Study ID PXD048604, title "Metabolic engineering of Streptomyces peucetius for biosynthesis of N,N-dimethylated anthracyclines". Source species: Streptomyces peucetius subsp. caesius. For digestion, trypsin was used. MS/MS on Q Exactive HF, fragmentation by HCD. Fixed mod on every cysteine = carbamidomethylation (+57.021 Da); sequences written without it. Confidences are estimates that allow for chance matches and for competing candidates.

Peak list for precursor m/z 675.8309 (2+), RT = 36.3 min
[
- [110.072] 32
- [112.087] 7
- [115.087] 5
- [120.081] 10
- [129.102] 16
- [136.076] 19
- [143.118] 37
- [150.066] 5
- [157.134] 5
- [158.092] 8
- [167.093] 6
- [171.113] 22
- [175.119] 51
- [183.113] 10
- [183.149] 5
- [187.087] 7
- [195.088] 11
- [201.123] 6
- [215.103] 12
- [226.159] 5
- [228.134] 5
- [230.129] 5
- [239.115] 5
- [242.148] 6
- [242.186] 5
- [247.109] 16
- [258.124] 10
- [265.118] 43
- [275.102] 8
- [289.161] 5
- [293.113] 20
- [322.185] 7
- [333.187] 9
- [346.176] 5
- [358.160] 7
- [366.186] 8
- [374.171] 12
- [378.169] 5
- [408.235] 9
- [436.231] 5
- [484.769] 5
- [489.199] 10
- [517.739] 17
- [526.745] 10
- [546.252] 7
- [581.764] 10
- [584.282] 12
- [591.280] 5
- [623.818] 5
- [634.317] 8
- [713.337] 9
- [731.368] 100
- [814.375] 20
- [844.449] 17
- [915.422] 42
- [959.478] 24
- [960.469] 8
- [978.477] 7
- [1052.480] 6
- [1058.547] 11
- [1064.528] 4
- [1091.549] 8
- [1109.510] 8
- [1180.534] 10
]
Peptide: GIAGHTTEFFDR
Match probability: 0.90
Competing matches: none found
Modified residues: none
Chemical formula: C60H87N17O19
Monoisotopic mass: 1349.6364 Da
Matched intensity: 40%
Backbone bonds with an ion: 7 of 11
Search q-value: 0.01
Species: Streptomyces peucetius
Neutral mass: 1349.647 Da
Residues whose order the peaks leave open: G1-I2, T7-E8, F9-D11
Peak annotations:
[
- [110.072] 32 imm H
- [112.087] 7 imm R-NH3
- [115.087] 5 unassigned
- [120.081] 10 imm F
- [129.102] 16 unassigned
- [136.076] 19 unassigned
- [143.118] 37 a2
- [150.066] 5 unassigned
- [157.134] 5 unassigned
- [158.092] 8 y1-NH3
- [167.093] 6 unassigned
- [171.113] 22 b2
- [175.119] 51 y1
- [183.113] 10 unassigned
- [183.149] 5 unassigned
- [187.087] 7 unassigned
- [195.088] 11 unassigned
- [201.123] 6 unassigned
- [215.103] 12 unassigned
- [226.159] 5 unassigned
- [228.134] 5 unassigned
- [230.129] 5 unassigned
- [239.115] 5 unassigned
- [242.148] 6 b3
- [242.186] 5 unassigned
- [247.109] 16 unassigned
- [258.124] 10 unassigned
- [265.118] 43 unassigned
- [275.102] 8 unassigned
- [289.161] 5 unassigned
- [293.113] 20 unassigned
- [322.185] 7 unassigned
- [333.187] 9 unassigned
- [346.176] 5 unassigned
- [358.160] 7 unassigned
- [366.186] 8 unassigned
- [374.171] 12 unassigned
- [378.169] 5 TEF internal
- [408.235] 9 a5
- [436.231] 5 b5
- [484.769] 5 unassigned
- [489.199] 10 unassigned
- [517.739] 17 y8-H2O(2+)
- [526.745] 10 y8(2+)
- [546.252] 7 y9-H2O(2+)
- [581.764] 10 y10-H2O(2+)
- [584.282] 12 y4
- [591.280] 5 unassigned
- [623.818] 5 unassigned
- [634.317] 8 unassigned
- [713.337] 9 unassigned
- [731.368] 100 unassigned
- [814.375] 20 y6
- [844.449] 17 unassigned
- [915.422] 42 y7
- [959.478] 24 unassigned
- [960.469] 8 unassigned
- [978.477] 7 unassigned
- [1052.480] 6 y8
- [1058.547] 11 unassigned
- [1064.528] 4 unassigned
- [1091.549] 8 unassigned
- [1109.510] 8 y9
- [1180.534] 10 y10
]
Another precursor seems to contribute: EYVDLPATETGR, 2+, precursor 675.83. Ions: b2 293.113, y3 333.187, y6 634.317, y7 731.368, y8 844.449, y9 959.478, y10 1058.547